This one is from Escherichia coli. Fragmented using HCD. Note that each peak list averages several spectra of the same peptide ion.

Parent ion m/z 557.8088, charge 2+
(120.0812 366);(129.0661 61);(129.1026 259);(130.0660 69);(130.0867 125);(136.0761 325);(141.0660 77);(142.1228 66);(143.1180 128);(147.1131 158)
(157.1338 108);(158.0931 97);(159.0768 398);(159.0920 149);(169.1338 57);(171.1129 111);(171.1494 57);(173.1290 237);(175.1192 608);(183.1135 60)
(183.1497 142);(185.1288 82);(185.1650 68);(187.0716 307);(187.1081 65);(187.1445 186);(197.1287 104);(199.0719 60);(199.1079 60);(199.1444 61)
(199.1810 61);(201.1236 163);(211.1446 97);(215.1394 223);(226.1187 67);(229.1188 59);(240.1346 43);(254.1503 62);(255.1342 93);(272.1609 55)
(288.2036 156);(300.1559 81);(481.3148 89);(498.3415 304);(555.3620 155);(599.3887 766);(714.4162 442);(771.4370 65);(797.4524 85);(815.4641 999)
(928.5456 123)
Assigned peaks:
m/z 175.1192: y1 +R
m/z 288.2036: y2 +L
m/z 498.3415: y4 +PL
m/z 599.3887: y5 +T
m/z 714.4162: y6 +D
m/z 815.4641: y7 +T
m/z 928.5456: y8 +I
m/z 187.0716: b2 +N(deam)A
m/z 300.1559: b3 +I
m/z 158.0931: y1-NH3
m/z 481.3148: y4-NH3
m/z 797.4524: y7-H2O
m/z 159.0768: a2
m/z 272.1609: a3
m/z 157.1338: AI-CO internal
m/z 171.1129: TP-CO internal
m/z 183.1497: PL-CO internal
m/z 185.1288: AI internal
m/z 187.1445: IT-CO internal
m/z 197.1287: IT-H2O internal
m/z 199.1079: TP internal
m/z 211.1446: PL internal
m/z 215.1394: IT internal
Top hit: N(deam)AITDTPLLR
Confidence: secure, 99%
Not ruled out: none
Mods: deamidation on N1
Formula: C48H83N13O17
Calculated monoisotopic mass: 1113.6030 Da
Share of listed intensity explained: 64%
Bonds covered: 7 of 9
Organism: Escherichia coli
Order not shown by the fragments: N1-A2, P7-L8